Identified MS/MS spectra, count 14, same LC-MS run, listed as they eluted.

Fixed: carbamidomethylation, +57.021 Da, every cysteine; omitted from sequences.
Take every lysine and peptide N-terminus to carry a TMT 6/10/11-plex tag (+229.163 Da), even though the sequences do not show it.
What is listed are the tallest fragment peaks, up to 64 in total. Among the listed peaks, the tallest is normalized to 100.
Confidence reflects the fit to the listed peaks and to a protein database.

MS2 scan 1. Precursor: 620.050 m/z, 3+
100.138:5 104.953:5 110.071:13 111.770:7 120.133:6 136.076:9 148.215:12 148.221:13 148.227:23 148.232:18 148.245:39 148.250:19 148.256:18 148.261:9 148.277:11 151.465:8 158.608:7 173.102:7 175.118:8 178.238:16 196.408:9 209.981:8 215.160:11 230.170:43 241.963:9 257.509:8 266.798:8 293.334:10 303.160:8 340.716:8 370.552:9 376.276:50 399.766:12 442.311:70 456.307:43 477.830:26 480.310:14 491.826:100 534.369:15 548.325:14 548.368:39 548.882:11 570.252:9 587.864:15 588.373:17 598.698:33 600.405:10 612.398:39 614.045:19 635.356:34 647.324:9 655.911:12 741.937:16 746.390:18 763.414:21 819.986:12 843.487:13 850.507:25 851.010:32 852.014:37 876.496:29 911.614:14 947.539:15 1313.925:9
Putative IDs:
#1 KGPGLAIQSGDK (secure, 99%)
Monoisotopic mass: 1857.1292 Da
Protein match: RRM domain-containing protein (RBM14, A0ABI8ARP5)
Neutral mass: 1857.128 Da
Fragment matches: 376.276 y1, 548.325 y3, 635.356 y4, 763.414 y5, 876.496 y6, 947.539 y7, 399.766 b4^2, 911.614 b5, 456.307 b5^2, 491.826 b6^2, 548.368 b7^2, 612.398 b8^2, 655.911 b9^2, 741.937 b11^2, 746.390 y5-NH3, 614.045 parent-H2O^3, 230.170 whole tag

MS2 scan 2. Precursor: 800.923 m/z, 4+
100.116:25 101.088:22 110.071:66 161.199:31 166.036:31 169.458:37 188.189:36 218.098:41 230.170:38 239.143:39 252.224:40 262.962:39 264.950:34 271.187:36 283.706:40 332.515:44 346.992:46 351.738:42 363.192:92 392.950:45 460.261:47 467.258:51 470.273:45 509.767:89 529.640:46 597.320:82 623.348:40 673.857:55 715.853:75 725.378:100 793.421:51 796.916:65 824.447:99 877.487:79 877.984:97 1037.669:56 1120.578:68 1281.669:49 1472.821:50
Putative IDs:
#1 TEHQVHGVENSPCIAMGSPLKPTPR (probable, 90%)
Monoisotopic mass: 3199.6636 Da
Protein match: Cordon-bleu ubiquitin-like domain-containing protein (COBLL1, A0ABI7ZK83)
Neutral mass: 3199.663 Da
Fragment matches: 470.273 y4, 1037.669 y7, 877.487 y14^2, 460.261 b2, 597.320 b3, 725.378 b4, 363.192 b4^2, 824.447 b5, 509.767 b7^2, 715.853 b11-NH3^2, 110.071 imm. H, 230.170 whole tag, 877.984 y14^2 M+1

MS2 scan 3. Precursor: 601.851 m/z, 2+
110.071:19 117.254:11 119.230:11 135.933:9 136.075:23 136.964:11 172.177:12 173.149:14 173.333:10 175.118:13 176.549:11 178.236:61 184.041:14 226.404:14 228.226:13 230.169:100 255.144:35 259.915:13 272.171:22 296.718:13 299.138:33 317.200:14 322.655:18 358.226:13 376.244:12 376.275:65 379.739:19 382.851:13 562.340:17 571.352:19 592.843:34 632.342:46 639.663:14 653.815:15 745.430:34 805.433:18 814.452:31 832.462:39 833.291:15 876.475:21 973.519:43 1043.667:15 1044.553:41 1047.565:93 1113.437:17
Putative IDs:
#1 SVSELSVPR (secure, 99%)
Monoisotopic mass: 1201.6869 Da
Protein match: Solute carrier family 25 member 20 (SLC25A20, A0ABI8AT07)
Neutral mass: 1201.687 Da
Fragment matches: 175.118 y1, 272.171 y2, 571.352 y5, 317.200 b1, 632.342 b4, 745.430 b5, 832.462 b6, 255.144 y2-NH3, 814.452 b6-H2O, 592.843 parent-H2O^2, 230.169 whole tag

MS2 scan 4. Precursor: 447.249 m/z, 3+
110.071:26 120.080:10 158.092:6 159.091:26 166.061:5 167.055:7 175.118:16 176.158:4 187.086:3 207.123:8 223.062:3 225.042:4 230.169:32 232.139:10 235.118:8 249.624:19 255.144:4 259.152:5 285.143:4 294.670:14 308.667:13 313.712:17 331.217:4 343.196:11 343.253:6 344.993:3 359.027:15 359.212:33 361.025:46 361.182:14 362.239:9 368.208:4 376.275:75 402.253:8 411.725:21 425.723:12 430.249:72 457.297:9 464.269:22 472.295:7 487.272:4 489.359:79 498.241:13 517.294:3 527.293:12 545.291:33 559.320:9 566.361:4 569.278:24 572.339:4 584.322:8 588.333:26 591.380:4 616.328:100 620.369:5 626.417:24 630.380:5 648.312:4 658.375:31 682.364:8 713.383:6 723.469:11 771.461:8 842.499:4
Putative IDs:
#1 EWLLAHEGR (secure, 99%)
Monoisotopic mass: 1338.7247 Da
Neutral mass: 1338.725 Da
Fragment matches: 175.118 y1, 232.139 y2, 361.182 y3, 498.241 y4, 249.624 y4^2, 569.278 y5, 285.143 y5^2, 682.364 y6, 359.212 b1, 545.291 b2, 658.375 b3, 771.461 b4, 842.499 b5, 158.092 y1-NH3, 331.217 a1, 517.294 a2, 630.380 a3, 110.071 imm. H, 159.091 imm. W, 230.169 whole tag
Apparently also in the isolation window: EAWPHIK (3+), giving 376.275 y1, 430.249 b2, 489.359 y2, 616.328 b3, 626.417 y3, 713.383 b4, 723.469 y4

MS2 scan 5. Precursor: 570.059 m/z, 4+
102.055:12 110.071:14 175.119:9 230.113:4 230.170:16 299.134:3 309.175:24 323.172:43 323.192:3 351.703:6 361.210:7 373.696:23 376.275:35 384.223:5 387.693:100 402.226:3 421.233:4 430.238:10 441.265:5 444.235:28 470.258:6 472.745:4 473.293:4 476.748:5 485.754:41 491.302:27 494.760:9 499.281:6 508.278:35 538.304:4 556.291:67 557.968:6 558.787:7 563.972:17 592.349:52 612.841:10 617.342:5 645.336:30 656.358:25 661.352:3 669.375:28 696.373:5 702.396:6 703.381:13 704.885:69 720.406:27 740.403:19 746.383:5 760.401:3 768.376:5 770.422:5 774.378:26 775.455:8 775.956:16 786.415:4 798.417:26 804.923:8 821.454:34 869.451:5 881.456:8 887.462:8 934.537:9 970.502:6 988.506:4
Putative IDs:
#1 GPGDLEAPSNLVISERTHR (secure, 99%)
Monoisotopic mass: 2276.2076 Da
Protein match: Collagen type XII alpha 1 chain (COL12A1, A0ABI7XGY5)
Neutral mass: 2276.207 Da
Fragment matches: 175.119 y1, 499.281 y8^2, 612.841 y10^2, 656.358 y11^2, 704.885 y12^2, 470.258 y12^3, 740.403 y13^2, 804.923 y14^2, 441.265 b3, 556.291 b4, 669.375 b5, 798.417 b6, 869.451 b7, 768.376 y6-NH3, 881.456 y7-NH3, 696.373 y12-NH3^2, 770.422 a6, 299.134 internal-PSN, 102.055 imm. E, 110.071 imm. H, 230.170 whole tag

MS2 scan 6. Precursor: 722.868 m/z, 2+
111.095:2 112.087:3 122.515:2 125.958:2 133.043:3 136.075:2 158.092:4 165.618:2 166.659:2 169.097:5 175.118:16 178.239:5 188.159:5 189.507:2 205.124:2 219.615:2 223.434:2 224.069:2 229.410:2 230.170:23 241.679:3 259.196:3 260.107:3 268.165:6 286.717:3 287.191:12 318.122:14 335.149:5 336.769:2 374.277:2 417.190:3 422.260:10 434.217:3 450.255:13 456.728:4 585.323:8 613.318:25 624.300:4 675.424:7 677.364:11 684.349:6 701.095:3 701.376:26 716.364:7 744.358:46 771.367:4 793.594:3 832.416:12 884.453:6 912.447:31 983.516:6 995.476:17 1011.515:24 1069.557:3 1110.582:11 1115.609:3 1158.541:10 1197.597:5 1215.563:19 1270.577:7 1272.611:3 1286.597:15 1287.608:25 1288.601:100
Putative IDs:
#1 GYYMPAVVCR (secure, 99%)
Monoisotopic mass: 1443.7206 Da
Protein match: Secreted phosphoprotein 24 (SPP2, A0ABI8A913)
Neutral mass: 1443.721 Da
Fragment matches: 175.118 y1, 335.149 y2, 434.217 y3, 701.376 y6, 832.416 y7, 995.476 y8, 1158.541 y9, 287.191 b1, 450.255 b2, 613.318 b3, 744.358 b4, 912.447 b6, 1011.515 b7, 1110.582 b8, 158.092 y1-NH3, 318.122 y2-NH3, 417.190 y3-NH3, 684.349 y6-NH3, 259.196 a1, 422.260 a2, 585.323 a3, 716.364 a4, 884.453 a6, 983.516 a7, 169.097 internal-PA, 260.107 internal-VC, 268.165 internal-PAV, 112.087 imm. R-NH3, 133.043 imm. C(cam), 136.075 imm. Y, 230.170 whole tag

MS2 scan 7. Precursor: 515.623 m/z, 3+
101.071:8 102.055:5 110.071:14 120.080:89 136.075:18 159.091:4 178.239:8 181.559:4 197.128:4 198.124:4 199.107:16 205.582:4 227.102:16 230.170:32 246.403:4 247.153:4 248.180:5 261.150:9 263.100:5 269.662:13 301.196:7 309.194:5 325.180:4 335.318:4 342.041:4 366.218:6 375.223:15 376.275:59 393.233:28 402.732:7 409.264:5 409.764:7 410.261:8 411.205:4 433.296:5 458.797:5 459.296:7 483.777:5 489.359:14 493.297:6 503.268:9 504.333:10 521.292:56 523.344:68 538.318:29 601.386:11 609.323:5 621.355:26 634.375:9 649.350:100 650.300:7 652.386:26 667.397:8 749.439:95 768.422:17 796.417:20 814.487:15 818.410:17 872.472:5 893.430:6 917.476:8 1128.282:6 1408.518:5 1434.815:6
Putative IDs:
#1 YQQFPEFK (secure, 99%)
Monoisotopic mass: 1543.8441 Da
Protein match: Cytochrome c oxidase assembly homolog COX15 (COX15, A0ABI7YH45)
Neutral mass: 1543.847 Da
Fragment matches: 376.275 y1, 523.344 y2, 652.386 y3, 749.439 y4, 375.223 y4^2, 393.233 b1, 521.292 b2, 649.350 b3, 796.417 b4, 634.375 y3-H2O, 366.218 y4-H2O^2, 493.297 a2, 621.355 a3, 768.422 a4, 199.107 internal-PE-CO, 227.102 internal-PE, 101.071 imm. Q, 102.055 imm. E, 120.080 imm. F, 136.075 imm. Y, 230.170 whole tag

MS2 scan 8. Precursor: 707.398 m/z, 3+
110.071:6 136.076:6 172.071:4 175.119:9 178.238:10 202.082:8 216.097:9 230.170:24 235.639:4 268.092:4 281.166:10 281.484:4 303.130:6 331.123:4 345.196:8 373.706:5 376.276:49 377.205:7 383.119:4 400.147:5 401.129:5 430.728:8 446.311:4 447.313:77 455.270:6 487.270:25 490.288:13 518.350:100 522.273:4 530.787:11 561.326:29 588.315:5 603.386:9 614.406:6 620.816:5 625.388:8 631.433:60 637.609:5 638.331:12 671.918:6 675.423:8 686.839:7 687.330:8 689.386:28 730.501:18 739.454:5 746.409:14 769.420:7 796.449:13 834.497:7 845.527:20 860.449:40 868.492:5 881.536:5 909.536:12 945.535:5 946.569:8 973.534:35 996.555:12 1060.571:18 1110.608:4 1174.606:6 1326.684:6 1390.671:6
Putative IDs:
#1 M(ox)IAQGNLSNTDVLAAK (secure, 99%)
Monoisotopic mass: 2119.1713 Da
Protein match: Ubiquinol-cytochrome c reductase core protein 2 (UQCRC2, A0ABI7YQ76)
Neutral mass: 2119.172 Da
Fragment matches: 376.276 y1, 447.313 y2, 518.350 y3, 631.433 y4, 730.501 y5, 845.527 y6, 946.569 y7, 377.205 b1, 490.288 b2, 561.326 b3, 689.386 b4, 746.409 b5, 860.449 b6, 973.534 b7, 1060.571 b8, 1174.606 b9, 1390.671 b11, 614.406 y4-NH3, 625.388 b4-CH4SO, 796.449 b6-CH4SO, 909.536 b7-CH4SO, 1110.608 b9-CH4SO, 1326.684 b11-CH4SO, 945.535 a7, 172.071 internal-GN, 202.082 internal-SN, 216.097 internal-NT, 303.130 internal-SNT, 331.123 internal-NTD, 230.170 whole tag

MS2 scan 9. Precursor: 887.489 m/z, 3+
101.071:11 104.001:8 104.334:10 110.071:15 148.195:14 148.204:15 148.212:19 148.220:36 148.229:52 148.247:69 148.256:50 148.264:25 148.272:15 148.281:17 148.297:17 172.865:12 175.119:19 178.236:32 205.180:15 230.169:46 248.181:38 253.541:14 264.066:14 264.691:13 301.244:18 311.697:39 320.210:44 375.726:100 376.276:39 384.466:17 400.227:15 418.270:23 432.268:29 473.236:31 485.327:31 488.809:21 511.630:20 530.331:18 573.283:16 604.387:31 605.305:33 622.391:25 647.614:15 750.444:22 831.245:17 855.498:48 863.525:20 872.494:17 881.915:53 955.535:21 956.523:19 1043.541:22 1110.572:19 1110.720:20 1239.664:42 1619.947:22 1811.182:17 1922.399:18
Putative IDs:
#1 AAIHQILTENTPVSEQLSVPQR (probable, 90%)
Monoisotopic mass: 2659.4496 Da
Protein match: Tudor domain-containing protein (TDRKH, A0ABI7ZAM8)
Neutral mass: 2659.445 Da
Fragment matches: 175.119 y1, 400.227 y3, 956.523 y8, 1043.541 y9, 1239.664 y11, 485.327 b3, 622.391 b4, 311.697 b4^2, 750.444 b5, 375.726 b5^2, 863.525 b6, 432.268 b6^2, 488.809 b7^2, 530.331 b8-H2O^2, 101.071 imm. Q, 110.071 imm. H, 230.169 whole tag

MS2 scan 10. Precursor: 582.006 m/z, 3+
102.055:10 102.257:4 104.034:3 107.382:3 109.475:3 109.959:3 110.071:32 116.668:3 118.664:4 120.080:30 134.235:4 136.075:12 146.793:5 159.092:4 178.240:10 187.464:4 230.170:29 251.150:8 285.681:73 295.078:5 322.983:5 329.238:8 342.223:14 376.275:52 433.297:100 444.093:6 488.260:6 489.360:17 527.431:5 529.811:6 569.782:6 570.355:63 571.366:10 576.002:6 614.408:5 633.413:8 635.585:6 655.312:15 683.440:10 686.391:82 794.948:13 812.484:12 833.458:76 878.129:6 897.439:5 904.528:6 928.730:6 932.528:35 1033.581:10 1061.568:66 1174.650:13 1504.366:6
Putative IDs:
#1 VLEDFVEIHGK (secure, 99%)
Monoisotopic mass: 1742.9973 Da
Protein match: Alpha-crystallin A chain (CRYAA, P68282)
Neutral mass: 1742.996 Da
Fragment matches: 376.275 y1, 433.297 y2, 570.355 y3, 285.681 y3^2, 683.440 y4, 342.223 y4^2, 812.484 y5, 529.811 y7^2, 329.238 b1, 571.366 b3, 686.391 b4, 833.458 b5, 932.528 b6, 1061.568 b7, 1174.650 b8, 904.528 a6, 1033.581 a7, 576.002 parent-H2O^3, 251.150 internal-IH, 102.055 imm. E, 110.071 imm. H, 120.080 imm. F, 230.170 whole tag

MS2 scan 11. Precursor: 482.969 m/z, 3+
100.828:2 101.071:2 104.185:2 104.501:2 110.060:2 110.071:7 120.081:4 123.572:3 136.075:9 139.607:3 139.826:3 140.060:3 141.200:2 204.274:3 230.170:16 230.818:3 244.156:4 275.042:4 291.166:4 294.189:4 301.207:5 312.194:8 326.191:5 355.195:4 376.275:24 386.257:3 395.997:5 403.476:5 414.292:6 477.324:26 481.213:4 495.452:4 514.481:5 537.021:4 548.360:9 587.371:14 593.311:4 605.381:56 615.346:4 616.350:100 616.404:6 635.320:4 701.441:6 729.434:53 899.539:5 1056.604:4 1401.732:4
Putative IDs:
#1 ALSDLIGATK (secure, 99%)
Monoisotopic mass: 1445.8859 Da
Protein match: Talin 2 (TLN2, A0ABI7ZL41)
Neutral mass: 1445.885 Da
Fragment matches: 376.275 y1, 477.324 y2, 548.360 y3, 605.381 y4, 301.207 b1, 414.292 b2, 616.350 b4, 729.434 b5, 899.539 b7, 587.371 y4-H2O, 294.189 y4-H2O^2, 701.441 y5-NH3, 230.170 whole tag

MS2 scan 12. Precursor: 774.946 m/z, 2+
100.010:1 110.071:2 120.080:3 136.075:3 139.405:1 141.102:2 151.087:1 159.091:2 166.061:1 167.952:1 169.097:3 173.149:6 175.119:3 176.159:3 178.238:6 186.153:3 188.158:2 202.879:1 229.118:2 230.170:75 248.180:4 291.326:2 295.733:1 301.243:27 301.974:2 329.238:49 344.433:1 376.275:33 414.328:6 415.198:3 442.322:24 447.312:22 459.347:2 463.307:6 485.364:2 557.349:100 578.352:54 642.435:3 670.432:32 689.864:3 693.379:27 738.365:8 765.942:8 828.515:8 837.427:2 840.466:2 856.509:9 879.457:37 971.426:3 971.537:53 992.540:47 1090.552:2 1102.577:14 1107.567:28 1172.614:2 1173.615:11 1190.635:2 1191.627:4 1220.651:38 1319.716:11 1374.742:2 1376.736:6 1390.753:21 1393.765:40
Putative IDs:
#1 VIDLWDMAK (secure, 99%)
Monoisotopic mass: 1547.8787 Da
Protein match: LDL receptor related protein associated protein 1 (LRPAP1, A0ABI7ZB08)
Neutral mass: 1547.877 Da
Fragment matches: 376.275 y1, 447.312 y2, 578.352 y3, 693.379 y4, 879.457 y5, 992.540 y6, 1107.567 y7, 1220.651 y8, 329.238 b1, 442.322 b2, 557.349 b3, 670.432 b4, 856.509 b5, 971.537 b6, 1102.577 b7, 1173.615 b8, 301.243 a1, 414.328 a2, 642.435 a4, 828.515 a5, 765.942 parent-H2O^2, 229.118 internal-ID, 415.198 internal-DLW, 159.091 imm. W, 230.170 whole tag

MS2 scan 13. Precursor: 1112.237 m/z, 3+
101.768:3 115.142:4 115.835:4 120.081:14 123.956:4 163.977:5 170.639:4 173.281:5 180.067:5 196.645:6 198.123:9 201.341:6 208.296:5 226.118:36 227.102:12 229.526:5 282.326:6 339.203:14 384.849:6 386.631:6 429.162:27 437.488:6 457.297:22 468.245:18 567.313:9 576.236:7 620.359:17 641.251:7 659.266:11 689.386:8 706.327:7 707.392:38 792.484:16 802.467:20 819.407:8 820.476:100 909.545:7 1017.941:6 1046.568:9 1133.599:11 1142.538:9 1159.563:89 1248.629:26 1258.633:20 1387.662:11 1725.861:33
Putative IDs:
#1 AGVYSLPESDFTLPQLEVPGWLSSGHYR (probable, 90%)
Monoisotopic mass: 3333.6873 Da
Protein match: MD-2-related lipid-recognition domain-containing protein (GM2A, A0ABI7ZVF6)
Neutral mass: 3333.689 Da
Fragment matches: 706.327 y6, 819.407 y7, 1159.563 y10, 1258.633 y11, 1387.662 y12, 1725.861 y15, 457.297 b3, 620.359 b4, 707.392 b5, 820.476 b6, 1046.568 b8, 1133.599 b9, 1248.629 b10, 1142.538 y10-NH3, 689.386 b5-H2O, 802.467 b6-H2O, 792.484 a6, 198.123 internal-PQ-CO, 226.118 internal-PQ, 227.102 internal-PE, 339.203 internal-LPQ, 429.162 internal-PESD, 468.245 internal-PQLE, 567.313 internal-PQLEV, 120.081 imm. F

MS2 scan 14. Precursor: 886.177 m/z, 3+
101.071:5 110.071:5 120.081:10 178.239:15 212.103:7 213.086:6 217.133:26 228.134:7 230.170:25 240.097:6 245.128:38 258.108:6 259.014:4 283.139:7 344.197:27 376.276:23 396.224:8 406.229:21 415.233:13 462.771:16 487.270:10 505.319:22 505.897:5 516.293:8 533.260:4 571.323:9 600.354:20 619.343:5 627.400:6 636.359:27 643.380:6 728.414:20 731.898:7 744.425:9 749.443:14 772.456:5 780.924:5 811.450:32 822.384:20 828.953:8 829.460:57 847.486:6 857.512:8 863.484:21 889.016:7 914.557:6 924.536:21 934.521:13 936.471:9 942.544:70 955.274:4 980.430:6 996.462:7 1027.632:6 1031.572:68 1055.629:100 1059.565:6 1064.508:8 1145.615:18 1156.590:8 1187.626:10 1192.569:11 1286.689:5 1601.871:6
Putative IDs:
#1 EQLQTLIPFVLNPANLMEK (secure, 99%)
Monoisotopic mass: 2655.5075 Da
Protein match: GB1/RHD3-type G domain-containing protein (ATL3, A0ABI8AGF4)
Neutral mass: 2655.509 Da
Fragment matches: 376.276 y1, 505.319 y2, 636.359 y3, 749.443 y4, 863.484 y5, 934.521 y6, 1031.572 y7, 516.293 y7^2, 1145.615 y8, 487.270 b2, 600.354 b3, 728.414 b4, 829.460 b5, 942.544 b6, 1055.629 b7, 811.450 b5-H2O, 924.536 b6-H2O, 1027.632 a7, 212.103 internal-NP, 217.133 internal-PF-CO, 228.134 internal-LN, 245.128 internal-PF, 283.139 internal-NPA, 344.197 internal-PFV, 396.224 internal-LNPA, 571.323 internal-PFVLN, 101.071 imm. Q, 120.081 imm. F, 230.170 whole tag

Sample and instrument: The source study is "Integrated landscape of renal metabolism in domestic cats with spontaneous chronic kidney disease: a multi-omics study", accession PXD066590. The biological source of the sample is Felis catus. Sample details: material: kidney medulla. Proteolysis: trypsin. What were the spectra measured on? Orbitrap Fusion Lumos.